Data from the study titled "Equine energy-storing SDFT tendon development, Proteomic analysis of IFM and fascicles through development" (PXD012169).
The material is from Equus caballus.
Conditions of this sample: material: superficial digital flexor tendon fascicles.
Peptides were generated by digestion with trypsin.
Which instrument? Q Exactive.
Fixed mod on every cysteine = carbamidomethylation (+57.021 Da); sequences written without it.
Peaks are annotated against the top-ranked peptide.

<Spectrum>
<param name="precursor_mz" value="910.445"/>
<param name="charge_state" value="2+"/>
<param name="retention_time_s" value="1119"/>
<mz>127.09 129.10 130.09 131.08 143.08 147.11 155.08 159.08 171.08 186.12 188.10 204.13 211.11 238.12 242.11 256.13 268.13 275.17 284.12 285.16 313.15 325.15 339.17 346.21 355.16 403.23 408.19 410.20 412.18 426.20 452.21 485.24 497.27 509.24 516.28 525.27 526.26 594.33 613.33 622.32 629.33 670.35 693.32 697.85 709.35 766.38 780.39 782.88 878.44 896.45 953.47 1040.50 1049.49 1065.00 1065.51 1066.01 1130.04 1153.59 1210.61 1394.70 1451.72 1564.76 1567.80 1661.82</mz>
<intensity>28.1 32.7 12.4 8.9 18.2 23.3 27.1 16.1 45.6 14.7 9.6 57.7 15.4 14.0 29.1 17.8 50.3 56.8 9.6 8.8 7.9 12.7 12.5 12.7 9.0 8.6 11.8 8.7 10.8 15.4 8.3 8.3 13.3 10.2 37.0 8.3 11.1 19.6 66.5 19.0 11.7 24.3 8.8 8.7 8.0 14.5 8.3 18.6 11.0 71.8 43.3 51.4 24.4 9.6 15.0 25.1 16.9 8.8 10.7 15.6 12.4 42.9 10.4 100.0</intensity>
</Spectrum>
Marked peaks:
y1 147.11
y2 204.13
y3 275.17
y4 346.21
y5 403.23
y6 516.28
y7 613.33
y8 670.35
y10 896.45
y11 953.47
y12 1040.50
y13 1153.59
y14 1210.61
y16 1394.70
y16^2+ 697.85
y17 1451.72
y18 1564.76
y18^2+ 782.88
y19 1661.82
b2 159.08
b3 256.13
b5 426.20
b9 780.39
y1-18 129.10
y1-17 130.09
y2-18 186.12
y9-17 766.38
b3-18 238.12
b5-18 408.19
a2 131.08
internal GP-28 127.09
internal AA 143.08
internal GP 155.08
internal P[+15.9949]G 171.08
internal PP[+15.9949] 211.11
internal GPS 242.11
internal GPP[+15.9949] 268.13
internal GP[+15.9949]P[+15.9949] 284.12
internal P[+15.9949]GAA 313.15
internal GPP[+15.9949]G 325.15
internal PP[+15.9949]GA 339.17
internal P[+15.9949]GPS 355.16
internal PP[+15.9949]GAA 410.20
internal P[+15.9949]GPSG 412.18
internal PP[+15.9949]GPS 452.21
internal PP[+15.9949]GPSG 509.24
Candidate: TGPP[+15.9949]GPSGISGP[+15.9949]P[+15.9949]GPP[+15.9949]GAAGK, moderate
Precursor neutral mass: 1818.875 Da